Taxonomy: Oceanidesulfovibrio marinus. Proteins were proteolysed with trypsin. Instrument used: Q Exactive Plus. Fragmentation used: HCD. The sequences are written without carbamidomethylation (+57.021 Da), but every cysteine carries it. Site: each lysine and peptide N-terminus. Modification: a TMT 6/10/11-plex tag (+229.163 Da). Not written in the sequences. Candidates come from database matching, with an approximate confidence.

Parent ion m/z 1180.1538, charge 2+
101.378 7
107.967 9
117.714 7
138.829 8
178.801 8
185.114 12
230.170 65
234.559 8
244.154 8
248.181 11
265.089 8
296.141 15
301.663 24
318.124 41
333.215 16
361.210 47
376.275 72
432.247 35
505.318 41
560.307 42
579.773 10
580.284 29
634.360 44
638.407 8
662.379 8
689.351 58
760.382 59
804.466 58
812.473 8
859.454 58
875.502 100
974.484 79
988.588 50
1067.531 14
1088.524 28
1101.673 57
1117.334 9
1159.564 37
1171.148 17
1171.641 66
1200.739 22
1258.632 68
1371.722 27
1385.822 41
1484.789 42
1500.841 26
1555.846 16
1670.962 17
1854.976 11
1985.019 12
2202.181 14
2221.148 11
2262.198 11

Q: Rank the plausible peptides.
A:
  MAQEAVDNAVLIAGLEEK	99%

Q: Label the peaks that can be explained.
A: 230.17 -> tag ion, 333.22 -> a1, 361.21 -> b1, 376.28 -> y1, 432.25 -> b2, 505.32 -> y2, 560.31 -> b3, 634.36 -> y3, 689.35 -> b4, 760.38 -> b5, 804.47 -> y5, 859.45 -> b6, 875.50 -> y6, 974.48 -> b7, 988.59 -> y7, 1088.52 -> b8, 1101.67 -> y8, 1159.56 -> b9, 1171.15 -> parent-H2O++, 1171.64 -> parent-NH3++, 1200.74 -> y9, 1258.63 -> b10, 1371.72 -> b11, 1385.82 -> y11, 1484.79 -> b12, 1500.84 -> y12, 1555.85 -> b13, 1670.96 -> y14, 1854.98 -> b16

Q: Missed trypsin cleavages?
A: It has none.